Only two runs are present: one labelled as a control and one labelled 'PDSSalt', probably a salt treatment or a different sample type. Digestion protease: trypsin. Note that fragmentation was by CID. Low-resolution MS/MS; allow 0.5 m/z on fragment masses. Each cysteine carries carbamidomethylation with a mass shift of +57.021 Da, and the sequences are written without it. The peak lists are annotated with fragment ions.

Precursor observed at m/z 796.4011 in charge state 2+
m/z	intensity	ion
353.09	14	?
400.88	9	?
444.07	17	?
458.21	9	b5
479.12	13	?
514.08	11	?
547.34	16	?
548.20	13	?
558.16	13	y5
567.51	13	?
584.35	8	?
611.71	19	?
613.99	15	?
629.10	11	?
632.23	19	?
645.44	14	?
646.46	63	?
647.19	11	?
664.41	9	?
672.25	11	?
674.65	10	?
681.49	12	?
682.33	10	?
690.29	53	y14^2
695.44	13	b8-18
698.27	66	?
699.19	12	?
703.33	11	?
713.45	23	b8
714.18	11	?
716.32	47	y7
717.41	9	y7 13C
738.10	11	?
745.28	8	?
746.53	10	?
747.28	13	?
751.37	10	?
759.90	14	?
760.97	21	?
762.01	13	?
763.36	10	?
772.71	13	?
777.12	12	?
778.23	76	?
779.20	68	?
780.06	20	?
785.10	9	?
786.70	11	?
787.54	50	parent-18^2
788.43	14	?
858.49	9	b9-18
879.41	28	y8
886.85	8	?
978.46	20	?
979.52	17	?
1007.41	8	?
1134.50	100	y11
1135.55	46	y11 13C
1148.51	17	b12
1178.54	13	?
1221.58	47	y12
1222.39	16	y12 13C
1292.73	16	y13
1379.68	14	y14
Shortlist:
1. VLSASPSAYSANPEAK [0.99]
Modified residues: none
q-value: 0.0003
Precursor neutral mass: 1590.788 Da